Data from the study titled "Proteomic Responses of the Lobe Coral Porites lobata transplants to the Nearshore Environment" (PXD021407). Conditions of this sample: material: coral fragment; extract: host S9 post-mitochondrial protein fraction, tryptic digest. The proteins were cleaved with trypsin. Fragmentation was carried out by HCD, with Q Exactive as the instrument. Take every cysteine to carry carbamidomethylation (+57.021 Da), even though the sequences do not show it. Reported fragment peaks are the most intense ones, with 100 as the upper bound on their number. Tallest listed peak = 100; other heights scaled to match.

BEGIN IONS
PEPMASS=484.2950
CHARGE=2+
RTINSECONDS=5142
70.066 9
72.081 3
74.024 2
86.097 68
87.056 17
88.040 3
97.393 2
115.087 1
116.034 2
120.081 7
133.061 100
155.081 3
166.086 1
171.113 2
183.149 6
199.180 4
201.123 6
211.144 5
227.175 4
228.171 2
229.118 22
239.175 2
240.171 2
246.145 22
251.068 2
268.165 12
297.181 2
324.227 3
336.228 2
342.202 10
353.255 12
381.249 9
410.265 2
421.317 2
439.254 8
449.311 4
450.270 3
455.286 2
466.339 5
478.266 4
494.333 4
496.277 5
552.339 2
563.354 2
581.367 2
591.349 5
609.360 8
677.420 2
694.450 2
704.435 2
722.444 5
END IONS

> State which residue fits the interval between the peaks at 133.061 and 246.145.
The difference is 113.084, which corresponds to leucine or isoleucine (L/I), residue mass 113.084.

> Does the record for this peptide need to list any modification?
No modifications to list.

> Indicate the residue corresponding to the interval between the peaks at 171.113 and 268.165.
Delta = 97.052; match: proline (P) (residue mass 97.053).

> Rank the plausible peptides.
1) LGPLLDILN, 99%

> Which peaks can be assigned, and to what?
70.066 imm. P, 86.097 imm. L/I, 87.056 imm. N, 88.040 imm. D, 116.034 y1-NH3, 133.061 y1, 155.081 internal-GP, 171.113 b2, 183.149 internal-PL-CO, 199.180 internal-LL-CO, 211.144 internal-PL, 227.175 internal-LL, 229.118 y2-NH3, 240.171 a3, 246.145 y2, 268.165 b3, 324.227 internal-PLL, 342.202 y3-NH3, 353.255 a4, 381.249 b4, 439.254 internal-PLLD, 455.286 internal-LLDI, 466.339 a5, 494.333 b5, 552.339 internal-PLLDI, 581.367 a6, 591.349 b6-H2O, 609.360 b6, 694.450 a7, 704.435 b7-H2O, 722.444 b7

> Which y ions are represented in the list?
y1 and y2.

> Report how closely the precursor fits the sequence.
The deviation from the calculated m/z of 484.2948 is +0.5 ppm.

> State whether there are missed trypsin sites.
None present.